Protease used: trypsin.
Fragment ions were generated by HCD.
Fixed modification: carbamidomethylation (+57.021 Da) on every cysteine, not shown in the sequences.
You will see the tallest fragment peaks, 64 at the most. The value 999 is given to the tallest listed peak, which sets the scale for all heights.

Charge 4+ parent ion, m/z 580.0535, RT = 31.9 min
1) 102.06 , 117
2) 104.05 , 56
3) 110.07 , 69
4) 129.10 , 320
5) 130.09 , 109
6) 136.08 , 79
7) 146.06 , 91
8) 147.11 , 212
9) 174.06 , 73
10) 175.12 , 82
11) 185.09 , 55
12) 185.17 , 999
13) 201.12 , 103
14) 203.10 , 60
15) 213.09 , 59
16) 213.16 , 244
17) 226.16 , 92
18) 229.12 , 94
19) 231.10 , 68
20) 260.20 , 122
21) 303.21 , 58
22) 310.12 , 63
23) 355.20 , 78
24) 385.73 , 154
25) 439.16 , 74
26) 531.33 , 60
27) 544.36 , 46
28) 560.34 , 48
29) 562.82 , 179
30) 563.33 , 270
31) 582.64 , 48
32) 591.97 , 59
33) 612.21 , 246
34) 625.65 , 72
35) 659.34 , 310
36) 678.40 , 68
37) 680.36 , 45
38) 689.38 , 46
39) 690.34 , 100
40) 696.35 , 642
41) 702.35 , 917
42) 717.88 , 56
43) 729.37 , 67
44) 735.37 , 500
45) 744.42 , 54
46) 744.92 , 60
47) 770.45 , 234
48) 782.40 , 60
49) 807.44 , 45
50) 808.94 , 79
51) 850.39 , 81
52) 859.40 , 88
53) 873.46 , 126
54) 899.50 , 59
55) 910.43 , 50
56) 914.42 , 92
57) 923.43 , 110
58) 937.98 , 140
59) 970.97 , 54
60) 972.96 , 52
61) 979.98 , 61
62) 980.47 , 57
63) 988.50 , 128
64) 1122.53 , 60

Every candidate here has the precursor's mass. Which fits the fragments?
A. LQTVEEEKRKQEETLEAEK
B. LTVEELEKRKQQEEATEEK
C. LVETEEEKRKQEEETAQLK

LVETEEEKRKQEEETAQLK, labeled C. Ion matches (b and y): 2 for A, 7 for B and 15 for C.

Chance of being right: 99%
Fragment assignments: y1 at 147.11, y2 at 260.20, y5 at 560.34, y11++ at 680.36, y12++ at 744.42, y13++ at 808.94, y14++ at 873.46, y14+++ at 582.64, y15++ at 937.98, y15+++ at 625.65, y16++ at 988.50, y16+++ at 659.34, y17+++ at 702.35, y18+++ at 735.37, b2 at 213.16, y1-H2O at 129.10, y1-NH3 at 130.09, y16-NH3++ at 979.98, a2 at 185.17, int VE-CO at 201.12, int ET-CO at 203.10, int ET-H2O at 213.09, int VE at 229.12, int ET at 231.10, immonium E at 102.06, y12++ isotope at 744.92